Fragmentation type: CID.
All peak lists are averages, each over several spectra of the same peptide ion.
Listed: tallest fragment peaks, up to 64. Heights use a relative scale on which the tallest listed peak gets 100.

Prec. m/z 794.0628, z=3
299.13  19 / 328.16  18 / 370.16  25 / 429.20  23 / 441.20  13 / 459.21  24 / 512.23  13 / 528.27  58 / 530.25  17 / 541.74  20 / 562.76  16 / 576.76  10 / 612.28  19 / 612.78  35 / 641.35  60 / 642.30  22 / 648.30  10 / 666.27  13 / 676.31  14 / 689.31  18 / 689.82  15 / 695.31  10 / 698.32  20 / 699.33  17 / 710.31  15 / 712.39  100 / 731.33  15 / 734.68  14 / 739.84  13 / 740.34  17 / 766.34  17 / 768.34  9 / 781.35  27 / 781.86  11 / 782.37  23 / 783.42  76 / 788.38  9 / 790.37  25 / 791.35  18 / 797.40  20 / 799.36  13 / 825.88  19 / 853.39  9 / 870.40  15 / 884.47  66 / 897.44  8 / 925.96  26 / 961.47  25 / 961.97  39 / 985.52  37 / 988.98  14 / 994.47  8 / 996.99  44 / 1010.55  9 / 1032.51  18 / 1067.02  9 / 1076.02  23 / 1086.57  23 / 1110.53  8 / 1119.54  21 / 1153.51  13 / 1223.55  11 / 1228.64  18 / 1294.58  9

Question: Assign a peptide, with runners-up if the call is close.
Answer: AASSAAAGAEHEVAATTTAAIVTTAH, probability 0.99

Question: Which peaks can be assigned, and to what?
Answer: y7 at 712.39 | y8 at 783.42 | y9 at 884.47 | y6 at 641.35 | y5 at 528.27 | y21^2 at 996.99 | y20^2 isotope at 961.97 | y10 at 985.52 | y19^2 at 925.96 | b5-18 at 370.16 | y20^2 at 961.47 | b18-18^2 at 790.37 | b6 at 459.21 | y23^2 at 1076.02 | y11 at 1086.57 | y4 at 429.20 | y24^2 at 1119.54 | y16^2 at 797.40 | b16^2 at 698.32 | b4-18 at 299.13 | b19-18^2 at 825.88 | b14^2 at 612.28 | y13 at 1228.64 | y22^2 at 1032.51 | y3 at 328.16 | b16-18^2 at 689.31 | b17-18^2 isotope at 740.34 | b7 at 530.25 | b16-18^2 isotope at 689.82 | b20^2 at 870.40 | b6-18 at 441.20 | b17-18^2 at 739.84 | b18^2 at 799.36 | b7-18 at 512.23 | b14 at 1223.55 | b13^2 at 576.76 | b15 at 1294.58 | y23-18^2 at 1067.02 | precursor-17^3 at 788.38 | y18^2 at 897.44 | y24-18^2 at 1110.53

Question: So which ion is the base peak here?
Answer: m/z 712.39 is due to y7, that is, the last 7 residues (AIVTTAH), charge 1+.

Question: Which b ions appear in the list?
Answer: b6, b7, b13, b14, b15, b16, b18 and b20.